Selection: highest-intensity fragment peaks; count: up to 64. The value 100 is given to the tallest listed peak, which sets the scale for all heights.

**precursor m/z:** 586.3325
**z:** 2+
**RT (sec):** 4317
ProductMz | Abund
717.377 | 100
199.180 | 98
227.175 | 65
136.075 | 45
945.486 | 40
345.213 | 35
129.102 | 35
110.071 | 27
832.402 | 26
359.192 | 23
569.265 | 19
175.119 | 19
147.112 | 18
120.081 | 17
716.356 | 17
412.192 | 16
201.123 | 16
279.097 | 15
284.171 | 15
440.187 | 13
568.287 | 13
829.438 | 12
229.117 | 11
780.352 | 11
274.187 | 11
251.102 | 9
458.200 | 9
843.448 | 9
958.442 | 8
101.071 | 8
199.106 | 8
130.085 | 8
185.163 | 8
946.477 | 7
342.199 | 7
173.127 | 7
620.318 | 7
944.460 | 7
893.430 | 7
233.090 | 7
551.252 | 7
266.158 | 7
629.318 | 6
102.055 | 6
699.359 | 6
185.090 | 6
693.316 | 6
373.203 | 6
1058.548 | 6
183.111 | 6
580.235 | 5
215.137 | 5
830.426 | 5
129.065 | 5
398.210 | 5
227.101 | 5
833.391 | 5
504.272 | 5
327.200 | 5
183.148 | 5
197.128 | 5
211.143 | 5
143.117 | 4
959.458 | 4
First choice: LLLDPSSTPTK, 99%
Calculated monoisotopic mass: 1170.6496 Da
Share of listed intensity explained: 53%
Bonds covered: 6 of 10
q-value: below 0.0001
Source protein: Ragulator complex protein LAMTOR1 (Lamtor1, Q9CQ22)
Position in protein: 21-31
Matched peaks:
y1-18: 129.102
y1-17: 130.085
y1: 147.112
internal PS: 185.090
internal TP: 199.106
a2: 199.180
internal LD-28: 201.123
b2: 227.175
internal LD: 229.117
y3-18: 327.200
internal LLD: 342.199
y3: 345.213
y7^2: 359.192
y6: 620.318
y7-18: 699.359
y7: 717.377
y8: 832.402
y9: 945.486

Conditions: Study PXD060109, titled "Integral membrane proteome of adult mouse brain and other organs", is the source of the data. The sample was prepared from Mus musculus. Conditions of this sample: genotype: wild type; material: lung; extract: integral membrane fraction (carbonate-extracted); time: adult. Protein digestion was performed with trypsin.